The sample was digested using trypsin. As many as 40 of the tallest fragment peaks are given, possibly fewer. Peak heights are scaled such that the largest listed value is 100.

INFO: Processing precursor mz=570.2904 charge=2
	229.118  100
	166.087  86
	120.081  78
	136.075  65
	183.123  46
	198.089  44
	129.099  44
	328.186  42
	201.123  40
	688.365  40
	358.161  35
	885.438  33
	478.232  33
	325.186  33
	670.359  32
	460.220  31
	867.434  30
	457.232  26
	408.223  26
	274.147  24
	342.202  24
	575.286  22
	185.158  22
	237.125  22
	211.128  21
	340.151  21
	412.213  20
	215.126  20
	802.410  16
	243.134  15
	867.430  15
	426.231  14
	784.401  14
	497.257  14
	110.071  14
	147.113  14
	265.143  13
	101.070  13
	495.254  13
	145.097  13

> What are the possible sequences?
QVYSPLNTAF, probability 99%

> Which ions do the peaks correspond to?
{"101.070": "a1", "120.081": "imm(F)", "136.075": "imm(Y)", "166.087": "y1", "237.125": "y2", "325.186": "internal PLN", "460.220": "b4-H2O", "478.232": "b4", "575.286": "b5", "670.359": "b6-H2O", "688.365": "b6", "784.401": "b7-H2O", "802.410": "b7"}

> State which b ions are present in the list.
b4, b5, b6 and b7.